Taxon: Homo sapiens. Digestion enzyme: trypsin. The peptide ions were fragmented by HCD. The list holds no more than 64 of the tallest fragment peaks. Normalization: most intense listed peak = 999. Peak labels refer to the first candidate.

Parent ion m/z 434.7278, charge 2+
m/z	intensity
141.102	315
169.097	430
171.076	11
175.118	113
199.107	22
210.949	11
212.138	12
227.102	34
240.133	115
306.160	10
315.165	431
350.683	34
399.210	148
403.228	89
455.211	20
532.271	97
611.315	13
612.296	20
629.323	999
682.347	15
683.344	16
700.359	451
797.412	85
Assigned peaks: y1 = 175.12, y3 = 403.23, y4 = 532.27, y5 = 629.32, y5++ = 315.17, y6 = 700.36, y6++ = 350.68, y7 = 797.41, y7++ = 399.21, b2 = 169.10, b3 = 240.13, y5-H2O = 611.32, y5-NH3 = 612.30, y5-H2O++ = 306.16, y6-H2O = 682.35, a2 = 141.10, a3 = 212.14, int PE-CO = 199.11, int PE = 227.10, int PELD = 455.21
First choice: APAPELDR (0.99)
Mods: none
Formula: C37H61N11O13
Monoisotopic mass: 867.4450 Da
Explained intensity: 99%
Backbone bonds with an ion: 6 of 7
Protein match: UPF0193 protein EVG1 (C22orf23, Q9BZE7)
Measured neutral mass: 867.441 Da
Order not shown by the fragments: L6-D7